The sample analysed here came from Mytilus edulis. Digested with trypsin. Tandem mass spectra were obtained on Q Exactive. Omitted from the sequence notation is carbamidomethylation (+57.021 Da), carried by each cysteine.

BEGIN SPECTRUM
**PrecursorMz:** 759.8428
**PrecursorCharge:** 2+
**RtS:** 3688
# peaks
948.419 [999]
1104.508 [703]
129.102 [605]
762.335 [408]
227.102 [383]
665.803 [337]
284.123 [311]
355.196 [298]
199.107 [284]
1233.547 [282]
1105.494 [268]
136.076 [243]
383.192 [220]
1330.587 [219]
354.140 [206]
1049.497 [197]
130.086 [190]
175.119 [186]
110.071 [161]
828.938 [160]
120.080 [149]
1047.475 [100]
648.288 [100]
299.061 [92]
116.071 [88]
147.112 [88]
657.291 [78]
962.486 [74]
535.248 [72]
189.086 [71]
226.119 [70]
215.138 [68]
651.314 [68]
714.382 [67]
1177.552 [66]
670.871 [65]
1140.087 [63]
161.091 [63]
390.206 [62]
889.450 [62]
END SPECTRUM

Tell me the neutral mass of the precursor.
1517.671 Da, where the mass equals 2 times (m/z − 1.00728).

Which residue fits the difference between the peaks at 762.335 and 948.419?
The two peaks differ by 186.084; this matches tryptophan (W), residue mass 186.079.

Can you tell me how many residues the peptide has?
Its length is 13 residues.

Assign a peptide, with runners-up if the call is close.
STPEGVWNEESQR
Posterior probability: 99%

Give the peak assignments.
y7+ = 948.42; y9+ = 1104.51; y6+ = 762.34; int. PE = 227.10; y11++ = 665.80; int. PEG = 284.12; int. TP = 199.11; y10+ = 1233.55; int. PEGV = 383.19; y11+ = 1330.59; y1+ = 175.12; y8+ = 1047.48; y5+ = 648.29; y11-NH3++ = 657.29; b2+ = 189.09; a2+ = 161.09; y3+ = 390.21

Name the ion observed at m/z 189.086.
For m/z 189.086, the assignment is b2+: the first 2 residues (ST), charge 1+.

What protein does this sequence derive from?
FCHO (MEDL_32047, A0A8S3SC50), residues 1322 to 1334.